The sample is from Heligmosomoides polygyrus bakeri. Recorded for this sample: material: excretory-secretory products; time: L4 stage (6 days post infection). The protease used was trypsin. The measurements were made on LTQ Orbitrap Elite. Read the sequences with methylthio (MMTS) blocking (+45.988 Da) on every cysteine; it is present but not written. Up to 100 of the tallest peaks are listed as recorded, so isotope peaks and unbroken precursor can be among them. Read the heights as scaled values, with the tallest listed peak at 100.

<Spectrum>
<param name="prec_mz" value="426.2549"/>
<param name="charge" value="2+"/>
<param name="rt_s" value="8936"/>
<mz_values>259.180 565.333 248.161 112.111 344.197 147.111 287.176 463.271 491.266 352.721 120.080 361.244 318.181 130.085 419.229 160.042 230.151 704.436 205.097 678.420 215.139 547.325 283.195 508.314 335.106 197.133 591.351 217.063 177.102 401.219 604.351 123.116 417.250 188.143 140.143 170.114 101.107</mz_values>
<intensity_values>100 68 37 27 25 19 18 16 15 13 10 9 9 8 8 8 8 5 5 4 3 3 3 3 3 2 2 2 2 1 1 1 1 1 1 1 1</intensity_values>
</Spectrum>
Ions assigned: y1+ 147.111, y2+ 248.161, y3+ 361.244, y4+ 508.314, y5+ 565.333, y6+ 678.420, b2+ 287.176, b3+ 344.197, b4+ 491.266, b5+ 604.351, y1-NH3+ 130.085, y2-H2O+ 230.151, y5-H2O+ 547.325, a2+ 259.180, a4+ 463.271, parent-H2O++ 417.250, GF-CO internal 177.102, GF internal 205.097, IT internal 215.139, LGF internal 318.181, GFIT internal 419.229, immonium K 101.107, immonium F 120.080
Putative peptide: (+26)-FLGFITK
Probability correct: 45%
Not ruled out: (+26)-FLGFLTK (prob. 45%)
I/L variants: identical fragment masses.
Precursor neutral mass: 850.495 Da